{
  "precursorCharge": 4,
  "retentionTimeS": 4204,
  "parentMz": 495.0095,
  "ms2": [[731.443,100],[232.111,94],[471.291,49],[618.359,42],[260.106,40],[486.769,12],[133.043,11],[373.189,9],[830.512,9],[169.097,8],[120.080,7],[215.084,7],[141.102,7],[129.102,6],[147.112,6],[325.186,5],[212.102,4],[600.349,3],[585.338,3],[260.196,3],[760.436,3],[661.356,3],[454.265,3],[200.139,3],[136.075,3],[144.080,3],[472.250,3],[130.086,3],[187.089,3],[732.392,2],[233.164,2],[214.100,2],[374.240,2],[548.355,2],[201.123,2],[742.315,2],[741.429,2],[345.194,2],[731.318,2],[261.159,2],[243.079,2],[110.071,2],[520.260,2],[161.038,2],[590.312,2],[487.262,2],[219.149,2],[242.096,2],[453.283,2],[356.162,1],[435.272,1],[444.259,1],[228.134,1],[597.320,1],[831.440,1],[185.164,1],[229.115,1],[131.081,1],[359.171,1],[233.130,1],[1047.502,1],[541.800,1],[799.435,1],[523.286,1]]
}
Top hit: VSEM(+15.99)IDKLVDVAAAEKDK - high
Modified residues: oxidation on M4; Calculated monoisotopic mass: 1976.0136 Da; Bonds covered: 6 of 17; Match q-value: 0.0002; Order not fixed by the main ion series: V1-E3, M4-L8, V9-V11, A14-D17
Matched peaks:
129.102 → y1-H2O
130.086 → y1-NH3
147.112 → y1
169.097 → b2-H2O
523.286 → y10++
590.312 → y5
661.356 → y6
732.392 → y7
831.440 → y15++
Probable second peptide in the scan: C(+57.02)VIFPNLK, 2+, precursor 495.78. Ions: b2 260.106, y2 260.196, b3 373.189, y3 374.240, y4 471.291, b4 520.260, y5 618.359, y6 731.443, y7 830.512

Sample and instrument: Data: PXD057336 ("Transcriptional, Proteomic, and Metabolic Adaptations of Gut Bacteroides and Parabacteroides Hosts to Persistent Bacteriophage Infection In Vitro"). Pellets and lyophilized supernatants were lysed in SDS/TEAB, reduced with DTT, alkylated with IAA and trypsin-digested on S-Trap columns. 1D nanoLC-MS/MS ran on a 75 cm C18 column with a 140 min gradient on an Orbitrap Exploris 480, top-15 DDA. Protease used: trypsin. Instrument: Orbitrap Exploris 480 (fragmentation by HCD).